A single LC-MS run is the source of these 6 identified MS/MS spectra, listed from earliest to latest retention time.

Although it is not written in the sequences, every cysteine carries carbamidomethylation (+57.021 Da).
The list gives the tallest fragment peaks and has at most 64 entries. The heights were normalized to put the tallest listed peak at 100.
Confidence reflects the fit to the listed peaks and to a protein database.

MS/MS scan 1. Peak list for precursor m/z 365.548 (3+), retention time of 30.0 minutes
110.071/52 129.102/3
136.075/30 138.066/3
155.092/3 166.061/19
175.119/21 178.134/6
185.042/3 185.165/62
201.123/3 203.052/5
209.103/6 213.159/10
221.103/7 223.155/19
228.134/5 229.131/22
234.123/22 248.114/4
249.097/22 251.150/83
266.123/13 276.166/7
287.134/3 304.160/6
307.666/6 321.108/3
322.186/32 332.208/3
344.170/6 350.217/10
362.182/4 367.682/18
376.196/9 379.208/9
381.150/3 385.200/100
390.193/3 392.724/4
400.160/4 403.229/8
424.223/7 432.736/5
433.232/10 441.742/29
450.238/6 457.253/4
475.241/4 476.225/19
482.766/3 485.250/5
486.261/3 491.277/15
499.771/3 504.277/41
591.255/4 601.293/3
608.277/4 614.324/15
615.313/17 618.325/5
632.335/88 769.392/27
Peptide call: LVLHQTVER (0.99)
Bond coverage: 8 of 8
Fragment matches: 385.200 [y6 2+], 632.335 [y5], 251.150 [int(LH)], 185.165 [a2], 110.071 [imm H], 504.277 [y4], 441.742 [y7 2+], 769.392 [y6], 175.119 [y1], 223.155 [int(LH-CO)], 615.313 [y5-NH3], 491.277 [y8 2+], 614.324 [y5-H2O], 266.123 [int(HQ)], 350.217 [int(VLH)], 433.232 [y7-NH3 2+], 213.159 [b2], 379.208 [int(LHQ)], 376.196 [y6-H2O 2+], 403.229 [y3], 307.666 [y5-H2O 2+], 304.160 [y2], 432.736 [y7-H2O 2+], 287.134 [y2-NH3], 482.766 [y8-NH3 2+], 486.261 [y4-H2O], 201.123 [int(TV)]

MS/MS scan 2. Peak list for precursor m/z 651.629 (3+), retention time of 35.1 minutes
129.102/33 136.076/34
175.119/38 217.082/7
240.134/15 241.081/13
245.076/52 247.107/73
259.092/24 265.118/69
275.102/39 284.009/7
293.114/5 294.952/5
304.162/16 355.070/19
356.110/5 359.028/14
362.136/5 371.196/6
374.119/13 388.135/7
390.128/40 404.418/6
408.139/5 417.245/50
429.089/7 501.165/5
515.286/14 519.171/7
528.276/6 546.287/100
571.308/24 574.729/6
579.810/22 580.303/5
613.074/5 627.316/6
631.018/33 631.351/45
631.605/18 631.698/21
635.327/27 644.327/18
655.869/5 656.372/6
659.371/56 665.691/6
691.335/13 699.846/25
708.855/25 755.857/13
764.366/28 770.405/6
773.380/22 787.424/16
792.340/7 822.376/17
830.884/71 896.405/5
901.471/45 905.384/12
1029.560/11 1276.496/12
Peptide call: EYDEEEEKNQLEIER (0.99)
Bond coverage: 13 of 14
Fragment matches: 546.287 [y4], 830.884 [y13 2+], 265.118 [a2], 659.371 [y5], 245.076 [int(DE)], 417.245 [y3], 901.471 [y7], 390.128 [b3-H2O], 275.102 [b2-H2O], 175.119 [y1], 136.076 [imm Y], 764.366 [y12-H2O 2+], 635.327 [y10-H2O 2+], 708.855 [y11 2+], 699.846 [y11-H2O 2+], 259.092 [int(EE)], 773.380 [y12 2+], 579.810 [y9 2+], 644.327 [y10 2+], 822.376 [y13-NH3 2+], 787.424 [y6], 304.162 [y2], 515.286 [y8 2+], 241.081 [int(EE-H2O)], 374.119 [int(DEE)], 1276.496 [b10-H2O], 1029.560 [y8], 519.171 [b4-H2O], 388.135 [int(EEE)], 217.082 [int(DE-CO)], 528.276 [y4-H2O], 574.729 [b9-H2O 2+], 770.405 [y6-NH3], 293.114 [b2], 408.139 [b3], 356.110 [int(DEE-H2O)]

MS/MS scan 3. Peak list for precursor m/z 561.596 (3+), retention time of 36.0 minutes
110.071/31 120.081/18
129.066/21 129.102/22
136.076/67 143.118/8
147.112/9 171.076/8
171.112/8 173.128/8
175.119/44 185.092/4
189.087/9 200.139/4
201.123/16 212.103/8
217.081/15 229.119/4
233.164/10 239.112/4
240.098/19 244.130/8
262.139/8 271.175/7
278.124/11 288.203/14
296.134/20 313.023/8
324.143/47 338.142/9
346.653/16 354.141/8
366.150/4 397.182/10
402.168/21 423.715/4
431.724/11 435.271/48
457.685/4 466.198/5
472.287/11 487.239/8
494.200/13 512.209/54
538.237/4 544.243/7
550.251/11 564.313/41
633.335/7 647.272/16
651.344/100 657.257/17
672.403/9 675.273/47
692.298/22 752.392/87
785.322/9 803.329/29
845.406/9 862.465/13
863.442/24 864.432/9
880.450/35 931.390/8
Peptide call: SAHTDYQQTSEFIR (0.99)
Bond coverage: 11 of 13
Fragment matches: 651.344 [y5], 752.392 [y6], 136.076 [imm Y], 512.209 [b5], 435.271 [y3], 675.273 [b6], 175.119 [y1], 564.313 [y4], 880.450 [y7], 110.071 [imm H], 803.329 [b7], 402.168 [b7 2+], 296.134 [b3], 120.081 [imm F], 657.257 [b6-H2O], 217.081 [int(TD)], 288.203 [y2], 494.200 [b5-H2O], 278.124 [b3-H2O], 431.724 [y7-H2O 2+], 397.182 [b4], 785.322 [b7-H2O], 338.142 [b6 2+], 189.087 [int(TS)], 354.141 [int(HTD)], 171.076 [int(TS-H2O)], 931.390 [b8], 633.335 [y5-H2O], 271.175 [y2-NH3], 466.198 [b8 2+], 239.112 [int(HT)], 457.685 [b8-NH3 2+]

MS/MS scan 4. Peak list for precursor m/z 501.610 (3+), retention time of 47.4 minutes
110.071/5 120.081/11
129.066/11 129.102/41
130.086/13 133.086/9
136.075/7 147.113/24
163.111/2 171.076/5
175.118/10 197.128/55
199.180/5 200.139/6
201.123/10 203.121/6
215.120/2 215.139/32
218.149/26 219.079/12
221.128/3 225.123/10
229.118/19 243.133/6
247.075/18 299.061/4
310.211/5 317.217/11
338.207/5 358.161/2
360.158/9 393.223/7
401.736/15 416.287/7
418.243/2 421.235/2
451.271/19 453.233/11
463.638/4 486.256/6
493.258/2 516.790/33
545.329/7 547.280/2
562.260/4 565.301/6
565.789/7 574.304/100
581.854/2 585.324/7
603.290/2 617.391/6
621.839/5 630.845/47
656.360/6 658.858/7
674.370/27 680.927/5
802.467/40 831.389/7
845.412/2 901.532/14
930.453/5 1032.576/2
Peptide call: EIIDMVKEEVVAK (0.99)
Bond coverage: 11 of 12
Fragment matches: 574.304 [y10 2+], 630.845 [y11 2+], 129.102 [y1-H2O], 802.467 [y7], 516.790 [y9 2+], 215.139 [a2], 674.370 [y6], 218.149 [y2], 147.113 [y1], 229.118 [int(ID)], 451.271 [y8 2+], 247.075 [int(DM)], 401.736 [y7 2+], 901.532 [y8], 130.086 [y1-NH3], 219.079 [int(DM-CO)], 453.233 [b4-H2O], 317.217 [y3], 201.123 [y2-NH3], 225.123 [b2-H2O], 360.158 [int(IDM)], 393.223 [y7-NH3 2+], 565.789 [y10-NH3 2+], 545.329 [y5], 416.287 [y4], 200.139 [y2-H2O], 656.360 [y6-H2O], 486.256 [int(VKEE)], 565.301 [y10-H2O 2+], 243.133 [b2], 621.839 [y11-H2O 2+], 338.207 [b3-H2O], 358.161 [int(EEV)], 1032.576 [y9]

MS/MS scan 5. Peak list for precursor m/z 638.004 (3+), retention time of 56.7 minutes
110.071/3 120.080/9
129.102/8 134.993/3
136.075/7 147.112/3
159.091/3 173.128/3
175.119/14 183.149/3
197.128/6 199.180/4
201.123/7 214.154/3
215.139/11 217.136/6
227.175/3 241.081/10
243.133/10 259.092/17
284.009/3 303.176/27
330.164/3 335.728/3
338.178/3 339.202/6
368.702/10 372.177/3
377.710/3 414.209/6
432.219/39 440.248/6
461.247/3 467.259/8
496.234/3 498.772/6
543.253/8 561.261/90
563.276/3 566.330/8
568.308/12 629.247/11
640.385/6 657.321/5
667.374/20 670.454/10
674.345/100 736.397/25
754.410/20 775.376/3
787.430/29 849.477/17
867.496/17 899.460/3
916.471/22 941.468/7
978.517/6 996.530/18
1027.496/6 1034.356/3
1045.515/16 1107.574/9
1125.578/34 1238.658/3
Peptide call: TPLQQVSIEEILEEQR (0.95)
Bond coverage: 12 of 15
Fragment matches: 674.345 [y5], 561.261 [y4], 432.219 [y3], 1125.578 [b10], 787.430 [y6], 303.176 [y2], 736.397 [b7-H2O], 916.471 [y7], 754.410 [b7], 667.374 [b6], 996.530 [b9], 259.092 [int(EE)], 867.496 [b8], 849.477 [b8-H2O], 1045.515 [y8], 175.119 [y1], 568.308 [b5], 215.139 [int(IE-CO)], 243.133 [int(IE)], 241.081 [int(EE-H2O)], 1107.574 [b10-H2O], 543.253 [y4-H2O], 467.259 [int(PLQQ)], 566.330 [int(PLQQV)], 201.123 [int(SI)], 414.209 [y3-H2O], 440.248 [b4], 978.517 [b9-H2O], 339.202 [int(PLQ)], 1027.496 [y8-H2O], 657.321 [y5-NH3], 199.180 [int(IL-CO)], 173.128 [int(SI-CO)], 227.175 [int(IL)], 372.177 [int(IEE)], 1238.658 [b11], 330.164 [int(SIE)]

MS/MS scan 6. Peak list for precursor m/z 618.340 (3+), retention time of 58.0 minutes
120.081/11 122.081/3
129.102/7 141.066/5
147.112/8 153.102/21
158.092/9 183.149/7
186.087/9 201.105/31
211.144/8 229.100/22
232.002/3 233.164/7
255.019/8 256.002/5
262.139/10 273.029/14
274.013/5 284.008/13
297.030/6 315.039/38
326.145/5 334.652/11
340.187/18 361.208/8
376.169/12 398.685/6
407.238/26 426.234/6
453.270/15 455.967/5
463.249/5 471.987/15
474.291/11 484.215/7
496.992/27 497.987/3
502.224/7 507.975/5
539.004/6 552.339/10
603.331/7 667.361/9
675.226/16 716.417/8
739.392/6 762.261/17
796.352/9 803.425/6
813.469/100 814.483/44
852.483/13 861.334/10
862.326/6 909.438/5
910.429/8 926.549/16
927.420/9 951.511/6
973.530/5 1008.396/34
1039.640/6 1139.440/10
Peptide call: NATTNPSQLLPLELVDK (0.99)
Bond coverage: 11 of 16
Fragment matches: 813.469 [y7], 407.238 [y7 2+], 340.187 [int(PLE)], 926.549 [y8], 453.270 [int(LPLE)], 474.291 [y4], 262.139 [y2], 552.339 [int(PLELV)], 667.361 [int(PLELVD)], 186.087 [b2], 796.352 [b8-H2O], 158.092 [a2], 910.429 [b9-NH3], 361.208 [y3], 716.417 [y6], 147.112 [y1], 129.102 [y1-H2O], 484.215 [b5-H2O], 603.331 [y5], 502.224 [b5], 1039.640 [y9], 426.234 [int(PSQL)], 909.438 [b9-H2O]

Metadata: Species: Homo sapiens. Fragmentation: HCD.